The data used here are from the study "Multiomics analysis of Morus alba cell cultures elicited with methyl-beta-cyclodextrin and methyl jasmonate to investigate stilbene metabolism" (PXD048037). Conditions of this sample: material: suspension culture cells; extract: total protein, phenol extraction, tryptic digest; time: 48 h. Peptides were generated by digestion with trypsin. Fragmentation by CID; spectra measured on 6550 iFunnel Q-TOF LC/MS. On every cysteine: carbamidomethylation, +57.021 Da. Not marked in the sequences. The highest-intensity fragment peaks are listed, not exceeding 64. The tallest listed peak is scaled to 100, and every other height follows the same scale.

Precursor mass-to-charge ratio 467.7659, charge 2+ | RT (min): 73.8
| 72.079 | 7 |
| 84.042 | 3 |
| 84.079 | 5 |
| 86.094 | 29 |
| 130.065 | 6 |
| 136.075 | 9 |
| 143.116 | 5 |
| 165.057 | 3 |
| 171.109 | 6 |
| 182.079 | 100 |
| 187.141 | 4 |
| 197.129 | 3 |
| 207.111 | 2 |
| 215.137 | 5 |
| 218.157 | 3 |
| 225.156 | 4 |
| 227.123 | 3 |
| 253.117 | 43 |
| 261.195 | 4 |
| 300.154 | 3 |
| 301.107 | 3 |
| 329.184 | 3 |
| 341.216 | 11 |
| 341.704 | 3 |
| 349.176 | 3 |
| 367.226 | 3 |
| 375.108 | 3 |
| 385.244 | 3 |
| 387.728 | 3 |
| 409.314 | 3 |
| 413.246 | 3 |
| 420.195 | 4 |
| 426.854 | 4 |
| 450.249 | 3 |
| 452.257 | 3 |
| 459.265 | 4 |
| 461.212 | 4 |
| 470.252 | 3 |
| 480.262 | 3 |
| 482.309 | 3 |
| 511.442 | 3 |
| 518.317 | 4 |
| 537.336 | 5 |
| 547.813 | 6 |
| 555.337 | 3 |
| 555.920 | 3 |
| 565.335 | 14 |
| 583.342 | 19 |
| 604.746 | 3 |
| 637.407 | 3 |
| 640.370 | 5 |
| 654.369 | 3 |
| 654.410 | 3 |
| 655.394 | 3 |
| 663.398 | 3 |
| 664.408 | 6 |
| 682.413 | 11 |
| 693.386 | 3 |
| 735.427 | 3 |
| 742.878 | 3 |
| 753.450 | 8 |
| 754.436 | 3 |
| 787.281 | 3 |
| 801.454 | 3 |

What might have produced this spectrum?
ELGIGIVAY, confident

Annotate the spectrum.
imm. V 72.079 | imm. L/I 86.094 | imm. Y 136.075 | y1 182.079 | a2 215.137 | y2 253.117 | b3 300.154 | internal-LGIG 341.216 | a4 385.244 | b4 413.246 | b5-H2O 452.257 | b5 470.252 | b6-H2O 565.335 | b6 583.342 | a7 654.410 | b7-H2O 664.408 | b7 682.413 | b8-H2O 735.427 | b8 753.450